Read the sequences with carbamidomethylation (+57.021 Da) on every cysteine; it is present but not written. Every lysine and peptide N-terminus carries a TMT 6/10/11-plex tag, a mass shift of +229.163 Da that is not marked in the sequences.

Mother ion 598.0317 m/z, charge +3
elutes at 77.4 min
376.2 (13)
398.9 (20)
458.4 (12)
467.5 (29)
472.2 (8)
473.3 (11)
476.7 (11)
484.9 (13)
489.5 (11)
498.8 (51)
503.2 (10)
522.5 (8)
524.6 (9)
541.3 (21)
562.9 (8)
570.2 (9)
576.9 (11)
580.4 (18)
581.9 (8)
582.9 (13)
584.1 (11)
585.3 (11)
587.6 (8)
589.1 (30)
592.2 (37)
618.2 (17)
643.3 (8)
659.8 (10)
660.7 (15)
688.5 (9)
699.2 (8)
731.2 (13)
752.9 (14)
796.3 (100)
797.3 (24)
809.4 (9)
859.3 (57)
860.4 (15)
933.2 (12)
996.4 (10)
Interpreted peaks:
699.2,y6
796.3,y7 +P
398.9,y7²⁺
933.2,y8 +H
467.5,y8²⁺
587.6,y10²⁺ +LQ
618.2,b4
731.2,b5 +L
859.3,b6 +Q
996.4,b7 +H
498.8,b7²⁺
660.7,b10²⁺ +PNI
752.9,b12²⁺ +IA
809.4,b13²⁺ +L
592.2,precursor-H2O³⁺
797.3,y7 iso1
860.4,b6 iso1
Suggested sequence: LFGALQHPNIIALR (99%)
PTMs: only the fixed ones
Intensity explained: 62%
Species: Mus musculus
Stretches of unproven order: L1-A4, N9-I10, I11-A12

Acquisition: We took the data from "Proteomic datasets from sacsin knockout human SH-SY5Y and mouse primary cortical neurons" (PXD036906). Origin (species): Mus musculus. The proteins underwent trypsin digestion. Fragmented by CID. Fragment masses are of low resolution, good to about 0.5 m/z.